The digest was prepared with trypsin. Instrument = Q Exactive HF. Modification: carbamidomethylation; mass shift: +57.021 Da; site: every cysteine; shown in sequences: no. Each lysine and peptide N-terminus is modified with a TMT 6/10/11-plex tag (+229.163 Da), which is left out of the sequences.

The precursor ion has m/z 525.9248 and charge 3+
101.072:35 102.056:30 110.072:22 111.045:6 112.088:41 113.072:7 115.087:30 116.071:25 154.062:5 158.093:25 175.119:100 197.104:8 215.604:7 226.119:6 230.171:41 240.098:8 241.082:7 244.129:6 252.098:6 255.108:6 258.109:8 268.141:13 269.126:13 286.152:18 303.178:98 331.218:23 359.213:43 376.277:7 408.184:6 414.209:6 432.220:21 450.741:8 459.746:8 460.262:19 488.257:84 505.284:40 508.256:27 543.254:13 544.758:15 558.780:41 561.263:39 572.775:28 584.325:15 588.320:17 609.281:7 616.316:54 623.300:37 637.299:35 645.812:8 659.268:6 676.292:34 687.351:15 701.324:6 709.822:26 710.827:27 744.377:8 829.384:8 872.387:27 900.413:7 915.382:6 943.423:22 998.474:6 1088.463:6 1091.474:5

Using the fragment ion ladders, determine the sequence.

For precursor m/z 525.9248 and charge 3+: neutral mass 1574.753 Da.

The y ions, taken from the C-terminus, build up from water plus a proton (19.018):
y1 175.119: +156.101 = R
y2 303.178: +128.059 = Q
y3 432.220: +129.042 = E
y4 561.263: +129.043 = E
y5 676.292: +115.029 = D
Difference between MH+ and the last y ion: 899.47 = a gap that this step does not resolve

From the N-terminus, the b series, with one proton (1.007) as its origin:
b1 359.213: +358.206 = E with the terminal +229.16
b2 488.257: +129.044 = E
b3 616.316: +128.059 = Q
b4 687.351: +71.035 = A
b5 744.377: +57.026 = G

Joining the ladders at b 744.377 and y 676.292: 156.10 = R

Sequence matched: EEQAGRDEEQR (theoretical mass 1574.749 Da).

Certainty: secure, 99%
Fragment ions:
101.072	immonium Q
102.056	immonium E
112.088	immonium R-NH3
158.093	y_1-NH3
175.119	y_1
230.171	tag ion
240.098	int(EQ-H2O)
258.109	int(EQ)
286.152	y_2-NH3
303.178	y_2
331.218	a_1
359.213	b_1
408.184	y_6-NH3²⁺
414.209	y_3-H2O
432.220	y_3
450.741	b_6²⁺
460.262	a_2
488.257	b_2
508.256	b_7²⁺
543.254	y_4-H2O
544.758	y_9²⁺
561.263	y_4
572.775	b_8²⁺
588.320	a_3
609.281	y_10²⁺
616.316	b_3
637.299	b_9²⁺
659.268	y_5-NH3
676.292	y_5
687.351	b_4
701.324	b_10²⁺
744.377	b_5
872.387	y_7-NH3
943.423	y_8-NH3
998.474	b_7-NH3